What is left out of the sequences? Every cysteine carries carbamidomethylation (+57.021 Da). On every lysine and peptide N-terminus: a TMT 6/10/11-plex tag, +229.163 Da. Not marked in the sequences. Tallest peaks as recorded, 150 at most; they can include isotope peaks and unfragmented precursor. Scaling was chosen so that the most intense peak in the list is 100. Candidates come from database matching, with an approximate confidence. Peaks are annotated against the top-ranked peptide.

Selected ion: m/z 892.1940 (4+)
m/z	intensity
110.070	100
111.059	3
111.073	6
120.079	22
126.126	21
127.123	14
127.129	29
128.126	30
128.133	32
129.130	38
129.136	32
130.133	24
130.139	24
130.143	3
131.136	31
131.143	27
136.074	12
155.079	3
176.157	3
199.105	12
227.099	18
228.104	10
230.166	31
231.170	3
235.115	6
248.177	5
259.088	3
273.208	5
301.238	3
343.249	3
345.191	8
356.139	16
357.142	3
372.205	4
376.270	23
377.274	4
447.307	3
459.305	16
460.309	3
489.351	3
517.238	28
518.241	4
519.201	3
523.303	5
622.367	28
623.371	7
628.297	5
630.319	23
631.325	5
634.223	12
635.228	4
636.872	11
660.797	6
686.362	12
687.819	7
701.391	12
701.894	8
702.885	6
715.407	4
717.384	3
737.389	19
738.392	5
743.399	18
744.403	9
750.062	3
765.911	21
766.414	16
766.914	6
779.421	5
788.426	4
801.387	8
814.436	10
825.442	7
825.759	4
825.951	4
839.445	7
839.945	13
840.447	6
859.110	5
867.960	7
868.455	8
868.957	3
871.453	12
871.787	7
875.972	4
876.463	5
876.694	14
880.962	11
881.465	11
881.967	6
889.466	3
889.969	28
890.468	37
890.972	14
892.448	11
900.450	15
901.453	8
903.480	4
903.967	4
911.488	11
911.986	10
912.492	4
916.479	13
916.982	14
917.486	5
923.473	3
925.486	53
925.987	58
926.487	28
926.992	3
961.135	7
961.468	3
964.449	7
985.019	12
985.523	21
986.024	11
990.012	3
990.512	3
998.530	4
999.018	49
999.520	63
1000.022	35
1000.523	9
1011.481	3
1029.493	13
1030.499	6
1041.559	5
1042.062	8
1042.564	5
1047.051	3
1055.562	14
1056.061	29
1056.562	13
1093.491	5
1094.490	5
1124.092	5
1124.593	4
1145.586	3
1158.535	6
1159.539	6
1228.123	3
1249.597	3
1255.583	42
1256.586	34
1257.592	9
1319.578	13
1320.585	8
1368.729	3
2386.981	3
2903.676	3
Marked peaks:
376.270: y1+ +K
523.303: y2+ +M[Oxidation]
686.362: y3+ +Y
801.387: y4+ +D
964.449: y5+ +Y
1093.491: y6+ +E
1319.578: y8+ +PE
345.191: b1+ +D
517.238: b3+ +GD
630.319: b4+ +L
743.399: b5+ +I
814.436: b6+ +A
636.872: b8++ +TK
701.391: b9++ +E
765.911: b10++ +E
839.445: b11++ +F
889.969: b12++ +T
925.486: b13++ +A
999.018: b14++ +F
1055.562: b15++ +L
1124.092: b16++ +H
459.305: y2-CH4SO+
622.367: y3-CH4SO+
737.389: y4-CH4SO+
900.450: y5-CH4SO+
1029.493: y6-CH4SO+
1158.535: y7-CH4SO+
1255.583: y8-CH4SO+
880.962: b12-H2O++
916.479: b13-H2O++
990.012: b14-H2O++
1047.051: b15-NH3++
1228.123: b18-H2O++
715.407: a5+
199.105: int(PE-CO)
227.099: int(PE)
235.115: int(HP)
259.088: int(EE)
356.139: int(PEE)
519.201: int(PEEY)
634.223: int(PEEYD)
717.384: int(TKEE)
110.070: imm(H)
120.079: imm(F)
136.074: imm(Y)
230.166: tag ion
126.126: reporter ion
127.123: reporter ion
127.129: reporter ion
128.126: reporter ion
128.133: reporter ion
129.130: reporter ion
129.136: reporter ion
130.133: reporter ion
130.139: reporter ion
130.143: reporter ion
131.136: reporter ion
131.143: reporter ion
111.073: imm(H) iso1
231.170: tag ion iso1
357.142: int(PEE) iso1
377.274: y1+ iso1
460.309: y2-CH4SO+ iso1
518.241: b3+ iso1
623.371: y3-CH4SO+ iso1
631.325: b4+ iso1
635.228: int(PEEYD) iso1
701.894: b9++ iso1
738.392: y4-CH4SO+ iso1
744.403: b5+ iso1
766.414: b10++ iso1
766.914: b10++ iso2
839.945: b11++ iso1
840.447: b11++ iso2
881.465: b12-H2O++ iso1
881.967: b12-H2O++ iso2
890.468: b12++ iso1
890.972: b12++ iso2
901.453: y5-CH4SO+ iso1
916.982: b13-H2O++ iso1
917.486: b13-H2O++ iso2
925.987: b13++ iso1
926.487: b13++ iso2
926.992: b13++ iso3
990.512: b14-H2O++ iso1
999.520: b14++ iso1
1000.022: b14++ iso2
1000.523: b14++ iso3
1030.499: y6-CH4SO+ iso1
1056.061: b15++ iso1
1056.562: b15++ iso2
1094.490: y6+ iso1
1124.593: b16++ iso1
1159.539: y7-CH4SO+ iso1
1256.586: y8-CH4SO+ iso1
1257.592: y8-CH4SO+ iso2
1320.585: y8+ iso1
Peptide call: DGDLIATKEEFTAFLHPEEYDYM[Oxidation]K - 0.99
Modifications: oxidation on M23; Molecular formula: C154[13C]12H248N31[15N]3O50S; Calculated monoisotopic mass: 3564.7943 Da; Precursor mass error: -13.3 ppm; Share of listed intensity explained: 84%; Cleavages seen: 20 of 23; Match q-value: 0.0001; Protein: Calumenin (Calu, O35887); Location: 166-189

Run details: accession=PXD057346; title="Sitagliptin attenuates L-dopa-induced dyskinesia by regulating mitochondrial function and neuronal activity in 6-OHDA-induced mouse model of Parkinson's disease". The sample originates from Mus musculus. Conditions of this sample: run type: fraction series; material: striatum; mixed conditions: vehicle + L-dopa and sitagliptin + L-dopa; fraction: fraction 01. Proteins were subjected to digestion with trypsin. Fragment spectra were generated by HCD and measured on Orbitrap Exploris 240.